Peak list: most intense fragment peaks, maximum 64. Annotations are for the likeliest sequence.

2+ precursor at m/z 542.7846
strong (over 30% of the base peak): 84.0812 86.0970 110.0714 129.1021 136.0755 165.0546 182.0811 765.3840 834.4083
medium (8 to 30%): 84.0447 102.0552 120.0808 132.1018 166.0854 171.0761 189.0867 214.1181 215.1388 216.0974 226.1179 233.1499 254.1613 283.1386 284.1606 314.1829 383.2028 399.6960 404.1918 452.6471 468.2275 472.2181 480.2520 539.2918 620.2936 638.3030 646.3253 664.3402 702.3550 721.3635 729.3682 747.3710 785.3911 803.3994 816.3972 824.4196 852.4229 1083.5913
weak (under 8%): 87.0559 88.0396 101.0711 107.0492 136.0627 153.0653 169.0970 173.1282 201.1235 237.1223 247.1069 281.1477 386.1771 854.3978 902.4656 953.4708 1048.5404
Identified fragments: 84.0447 immonium E-18, 86.0970 immonium L/I, 102.0552 immonium E, 132.1018 y1, 215.1388 y2-18, 233.1499 y2, 254.1613 b2, 383.2028 b3, 468.2275 b9-18^2, 480.2520 b4, 646.3253 b6-18, 664.3402 b6, 702.3550 y7, 747.3710 b7-18, 765.3840 b7, 824.4196 a8, 834.4083 b8-18, 852.4229 b8, 953.4708 b9
Hits:
- RPEPPSTSTL	0.99
Intensity explained: 34%
Residues the ladder does not order: R1-P2, P5-S6

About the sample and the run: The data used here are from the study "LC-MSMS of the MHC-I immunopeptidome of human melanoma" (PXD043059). Sample: Homo sapiens. The workflow contained no protease digestion step. The instrument used was orbitrap.